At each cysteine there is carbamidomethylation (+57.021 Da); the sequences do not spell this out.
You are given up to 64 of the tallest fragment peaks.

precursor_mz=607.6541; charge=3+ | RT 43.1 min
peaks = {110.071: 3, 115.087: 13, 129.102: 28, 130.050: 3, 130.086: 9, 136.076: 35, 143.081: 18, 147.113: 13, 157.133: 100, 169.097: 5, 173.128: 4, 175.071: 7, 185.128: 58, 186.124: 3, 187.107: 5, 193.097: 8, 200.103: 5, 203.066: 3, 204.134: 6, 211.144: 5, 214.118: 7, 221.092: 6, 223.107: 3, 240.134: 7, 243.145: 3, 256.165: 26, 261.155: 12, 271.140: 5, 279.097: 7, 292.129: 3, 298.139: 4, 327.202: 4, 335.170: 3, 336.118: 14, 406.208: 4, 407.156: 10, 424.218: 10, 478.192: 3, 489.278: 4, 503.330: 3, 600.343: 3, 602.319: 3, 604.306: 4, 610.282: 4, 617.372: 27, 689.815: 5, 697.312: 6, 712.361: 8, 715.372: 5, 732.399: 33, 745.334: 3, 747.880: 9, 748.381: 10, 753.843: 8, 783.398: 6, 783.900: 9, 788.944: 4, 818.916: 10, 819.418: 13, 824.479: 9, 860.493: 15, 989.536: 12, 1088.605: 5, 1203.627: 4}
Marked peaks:
* 147.113 = y1 +K
* 503.330 = y4 +SRI
* 617.372 = y5 +N
* 732.399 = y6 +N[+0.9840]
* 860.493 = y7 +K
* 989.536 = y8 +E
* 1088.605 = y9 +V
* 1203.627 = y10 +D
* 602.319 = y10^2+
* 712.361 = y12^2+ +GY
* 747.880 = y13^2+ +A
* 783.398 = y14^2+ +A
* 818.916 = y15^2+ +A
* 185.128 = b2 +AL
* 256.165 = b3 +A
* 327.202 = b4 +A
* 129.102 = y1-H2O
* 130.086 = y1-NH3
* 600.343 = y5-NH3
* 715.372 = y6-NH3
* 157.133 = a2
* 115.087 = internal AA-CO
* 143.081 = internal AA
* 193.097 = internal GY-CO
* 200.103 = internal AAG
* 214.118 = internal AAA
* 221.092 = internal GY
* 271.140 = internal AAAG
* 279.097 = internal YD
* 292.129 = internal AGY
* 336.118 = internal GYD
* 407.156 = internal AGYD
* 136.076 = imm Y
* 748.381 = y13^2+ M+1
* 783.900 = y14^2+ M+1
* 819.418 = y15^2+ M+1
First choice: ALAAAGYDVEKN[+0.9840]NSRIK
P(correct): 0.98
Modified residues: deamidation on N12; Share of listed intensity explained: 79%; Precursor neutral mass: 1819.940 Da

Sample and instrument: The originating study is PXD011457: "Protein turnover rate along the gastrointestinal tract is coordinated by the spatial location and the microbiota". The sample originates from Mus musculus. The sample: fraction: SAX fraction pH 11. The digestion used trypsin. Fragmentation: HCD.